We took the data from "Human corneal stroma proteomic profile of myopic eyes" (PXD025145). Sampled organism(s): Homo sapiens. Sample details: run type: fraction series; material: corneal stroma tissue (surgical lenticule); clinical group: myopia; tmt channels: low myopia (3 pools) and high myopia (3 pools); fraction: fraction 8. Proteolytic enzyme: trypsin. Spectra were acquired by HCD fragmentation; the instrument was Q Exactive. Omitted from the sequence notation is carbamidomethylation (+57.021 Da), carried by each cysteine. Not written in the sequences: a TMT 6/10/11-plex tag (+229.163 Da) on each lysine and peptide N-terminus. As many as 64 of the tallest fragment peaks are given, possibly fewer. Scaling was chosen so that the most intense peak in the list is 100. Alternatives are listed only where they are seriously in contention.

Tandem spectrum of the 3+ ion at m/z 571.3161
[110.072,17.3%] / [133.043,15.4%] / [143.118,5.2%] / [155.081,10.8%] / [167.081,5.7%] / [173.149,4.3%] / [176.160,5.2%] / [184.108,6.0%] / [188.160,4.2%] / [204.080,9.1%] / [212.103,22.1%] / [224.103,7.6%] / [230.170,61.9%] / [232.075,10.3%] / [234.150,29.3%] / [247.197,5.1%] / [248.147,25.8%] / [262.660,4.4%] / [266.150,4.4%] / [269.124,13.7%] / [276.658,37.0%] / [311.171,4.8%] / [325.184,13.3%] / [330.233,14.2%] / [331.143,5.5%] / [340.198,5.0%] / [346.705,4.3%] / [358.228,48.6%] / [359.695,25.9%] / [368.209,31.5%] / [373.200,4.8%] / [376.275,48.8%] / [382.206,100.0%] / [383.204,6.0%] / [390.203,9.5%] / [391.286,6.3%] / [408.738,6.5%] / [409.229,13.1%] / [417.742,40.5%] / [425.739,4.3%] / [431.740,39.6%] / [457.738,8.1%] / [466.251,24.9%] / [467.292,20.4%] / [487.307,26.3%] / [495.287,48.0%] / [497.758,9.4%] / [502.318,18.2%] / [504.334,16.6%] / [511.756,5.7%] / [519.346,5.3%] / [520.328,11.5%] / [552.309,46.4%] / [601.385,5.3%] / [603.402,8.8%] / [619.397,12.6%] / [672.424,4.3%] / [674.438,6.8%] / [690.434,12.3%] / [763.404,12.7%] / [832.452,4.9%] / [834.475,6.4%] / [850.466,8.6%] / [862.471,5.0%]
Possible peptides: no confident match
Precursor neutral mass: 1710.926 Da